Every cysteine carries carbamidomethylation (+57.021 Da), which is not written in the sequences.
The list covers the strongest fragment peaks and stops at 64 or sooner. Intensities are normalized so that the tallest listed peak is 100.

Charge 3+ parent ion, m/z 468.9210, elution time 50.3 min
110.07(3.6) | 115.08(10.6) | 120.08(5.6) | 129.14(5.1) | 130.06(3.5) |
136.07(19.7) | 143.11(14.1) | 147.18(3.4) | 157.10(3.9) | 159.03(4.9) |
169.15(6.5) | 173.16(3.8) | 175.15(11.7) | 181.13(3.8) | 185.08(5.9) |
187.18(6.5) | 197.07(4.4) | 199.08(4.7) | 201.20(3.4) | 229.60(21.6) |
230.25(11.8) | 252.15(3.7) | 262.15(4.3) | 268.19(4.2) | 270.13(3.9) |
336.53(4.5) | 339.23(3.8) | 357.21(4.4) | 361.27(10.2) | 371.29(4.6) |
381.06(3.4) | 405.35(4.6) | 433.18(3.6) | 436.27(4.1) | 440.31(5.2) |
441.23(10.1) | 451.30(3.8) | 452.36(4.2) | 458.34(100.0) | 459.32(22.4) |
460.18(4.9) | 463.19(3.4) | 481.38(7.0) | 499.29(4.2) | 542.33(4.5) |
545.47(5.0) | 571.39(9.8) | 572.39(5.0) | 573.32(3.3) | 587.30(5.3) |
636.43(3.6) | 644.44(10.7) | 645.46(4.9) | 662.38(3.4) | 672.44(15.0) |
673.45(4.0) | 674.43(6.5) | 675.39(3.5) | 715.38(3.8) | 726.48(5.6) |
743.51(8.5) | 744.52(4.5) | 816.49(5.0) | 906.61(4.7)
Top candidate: AASPTAYATLPVSR, secure, 99%
Modified residues: none | Bonds covered: 10 of 13 | Protein: Uncharacterized protein (TGME49_230340, S8GB40) | Protein positions: 917-930 | Observed mass: 1403.741 Da | Order not fixed by the main ion series: P4-A6
Annotated peaks: y4 (458.34); y4 13C (459.32); y4²⁺ (229.60); imm(Y) (136.07); y6 (672.44); b2 (143.11); b3 (230.25); y1 (175.15); b7-H2O (644.44); a2 (115.08); y3 (361.27); y4-NH3 (441.23); y5 (571.39); y7 (743.51); y4-H2O (440.31); b7-H2O 13C (645.46); y8 (906.61); y7 13C (744.52); y2 (262.15); b6 (499.29); y6 13C (673.45); y1-H2O (157.10); b8-H2O (715.38); b7 (662.38)

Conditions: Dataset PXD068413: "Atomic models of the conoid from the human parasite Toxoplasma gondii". Material from Toxoplasma gondii was analysed. Cryo-EM structures of the Toxoplasma gondii conoid complexes were determined and conoid proteins identified. Proteomics of isolated conoid preparations (gel-separated, pooled sections) supported protein identification; a single run is deposited. The peptides come from proteins digested with trypsin. The instrument used was Orbitrap Eclipse. Fragments were measured at unit resolution, so match them within 0.5 m/z.